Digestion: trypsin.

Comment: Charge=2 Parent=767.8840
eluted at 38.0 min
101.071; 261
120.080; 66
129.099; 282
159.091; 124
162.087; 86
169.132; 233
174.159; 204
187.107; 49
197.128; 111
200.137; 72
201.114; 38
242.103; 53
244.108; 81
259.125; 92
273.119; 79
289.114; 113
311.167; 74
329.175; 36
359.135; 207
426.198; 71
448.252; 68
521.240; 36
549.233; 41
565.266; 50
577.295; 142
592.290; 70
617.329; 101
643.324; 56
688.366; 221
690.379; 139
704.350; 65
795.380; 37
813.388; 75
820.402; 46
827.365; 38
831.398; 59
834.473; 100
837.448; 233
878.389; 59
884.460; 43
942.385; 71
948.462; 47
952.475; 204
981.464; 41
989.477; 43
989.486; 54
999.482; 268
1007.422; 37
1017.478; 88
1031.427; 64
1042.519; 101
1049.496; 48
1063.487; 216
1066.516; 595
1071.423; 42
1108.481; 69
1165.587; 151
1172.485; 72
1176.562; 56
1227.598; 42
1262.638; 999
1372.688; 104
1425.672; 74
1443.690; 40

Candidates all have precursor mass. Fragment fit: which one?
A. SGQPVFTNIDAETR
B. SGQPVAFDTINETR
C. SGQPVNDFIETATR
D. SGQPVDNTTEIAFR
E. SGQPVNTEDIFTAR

It's C: SGQPVNDFIETATR. Matches (b and y ions) = 6 for A, 4 for B, 9 for C, 5 for D and 6 for E.

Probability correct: 0.90
Assigned peaks: 101.071 imm Q | 120.080 imm F | 273.119 b(3) | 426.198 internal PVND | 448.252 y(4) | 577.295 y(5) | 690.379 y(6) | 827.365 b(8)-H2O | 837.448 y(7) | 952.475 y(8) | 1049.496 y(9)-NH3 | 1066.516 y(9) | 1165.587 y(10) | 1262.638 y(11) | 1372.688 y(12)-H2O